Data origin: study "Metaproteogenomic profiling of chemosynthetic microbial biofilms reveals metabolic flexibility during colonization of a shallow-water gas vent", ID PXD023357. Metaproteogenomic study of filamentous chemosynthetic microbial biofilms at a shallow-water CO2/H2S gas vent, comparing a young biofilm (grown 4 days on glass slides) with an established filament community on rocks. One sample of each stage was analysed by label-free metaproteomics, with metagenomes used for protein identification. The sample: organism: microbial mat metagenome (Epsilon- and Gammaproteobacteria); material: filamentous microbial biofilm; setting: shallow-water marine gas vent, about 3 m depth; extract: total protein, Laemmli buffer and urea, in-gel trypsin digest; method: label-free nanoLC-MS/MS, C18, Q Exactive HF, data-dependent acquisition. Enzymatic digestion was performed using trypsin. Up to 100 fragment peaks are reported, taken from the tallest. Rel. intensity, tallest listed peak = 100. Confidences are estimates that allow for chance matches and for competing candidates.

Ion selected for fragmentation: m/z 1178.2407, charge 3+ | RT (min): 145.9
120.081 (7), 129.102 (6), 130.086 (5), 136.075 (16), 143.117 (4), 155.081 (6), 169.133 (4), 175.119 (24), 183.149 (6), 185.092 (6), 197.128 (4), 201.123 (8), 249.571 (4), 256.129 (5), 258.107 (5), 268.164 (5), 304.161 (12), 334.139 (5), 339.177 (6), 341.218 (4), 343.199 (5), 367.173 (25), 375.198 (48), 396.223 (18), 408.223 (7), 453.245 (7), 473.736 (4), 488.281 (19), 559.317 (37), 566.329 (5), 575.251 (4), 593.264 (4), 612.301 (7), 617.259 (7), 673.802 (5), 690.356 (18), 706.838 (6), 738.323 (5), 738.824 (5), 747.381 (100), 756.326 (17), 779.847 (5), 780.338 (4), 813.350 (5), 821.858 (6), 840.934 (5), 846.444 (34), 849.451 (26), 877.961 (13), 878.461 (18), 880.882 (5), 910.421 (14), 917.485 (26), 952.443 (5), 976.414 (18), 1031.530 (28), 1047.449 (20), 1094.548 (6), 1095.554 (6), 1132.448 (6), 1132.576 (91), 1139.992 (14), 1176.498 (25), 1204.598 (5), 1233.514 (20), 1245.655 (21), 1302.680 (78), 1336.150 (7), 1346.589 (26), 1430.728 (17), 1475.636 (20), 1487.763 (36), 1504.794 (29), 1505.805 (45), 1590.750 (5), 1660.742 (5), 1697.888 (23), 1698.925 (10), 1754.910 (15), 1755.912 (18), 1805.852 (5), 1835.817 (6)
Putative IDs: no peptide assigned
Measured neutral mass: 3531.700 Da